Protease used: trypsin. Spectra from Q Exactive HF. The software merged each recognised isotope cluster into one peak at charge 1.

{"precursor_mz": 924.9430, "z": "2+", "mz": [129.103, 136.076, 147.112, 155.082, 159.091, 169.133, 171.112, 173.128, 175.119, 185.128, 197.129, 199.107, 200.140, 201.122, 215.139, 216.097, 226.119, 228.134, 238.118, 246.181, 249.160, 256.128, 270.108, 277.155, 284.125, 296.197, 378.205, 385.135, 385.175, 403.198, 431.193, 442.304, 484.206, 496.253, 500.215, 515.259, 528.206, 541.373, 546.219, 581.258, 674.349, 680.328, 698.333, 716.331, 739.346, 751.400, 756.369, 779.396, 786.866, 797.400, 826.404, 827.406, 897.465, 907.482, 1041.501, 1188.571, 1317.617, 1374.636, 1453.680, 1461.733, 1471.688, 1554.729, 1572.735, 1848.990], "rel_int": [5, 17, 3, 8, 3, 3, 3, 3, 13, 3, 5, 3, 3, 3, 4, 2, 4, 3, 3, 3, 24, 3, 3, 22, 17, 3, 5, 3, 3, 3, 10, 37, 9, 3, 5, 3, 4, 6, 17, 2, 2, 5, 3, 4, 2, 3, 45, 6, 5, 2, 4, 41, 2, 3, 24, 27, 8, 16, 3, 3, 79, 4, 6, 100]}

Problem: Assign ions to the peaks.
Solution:
175.119  y(1) +R
496.253  y(4) +SFS
756.369  y(6) +PY
827.406  y(7) +A
1041.501  y(9) +DV
1188.571  y(10) +F
1317.617  y(11) +E
1374.636  y(12) +G
1471.688  y(13) +P
1572.735  y(14) +T
786.866  y(14)^2+
277.155  b(2) +YL
378.205  b(3) +T
739.346  y(6)-NH3
1453.680  y(13)-H2O
1554.729  y(14)-H2O
249.160  a(2)
155.082  internal PG
171.112  internal VA
197.129  internal LT-H2O
199.107  internal TP
215.139  internal LT
238.118  internal TPG-H2O
256.128  internal TPG
284.125  internal PGE
385.175  internal TPGE
431.193  internal PGEF
546.219  internal PGEFD
136.076  immonium Y

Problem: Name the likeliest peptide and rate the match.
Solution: YLTPGEFDVAPYSFSR [secure]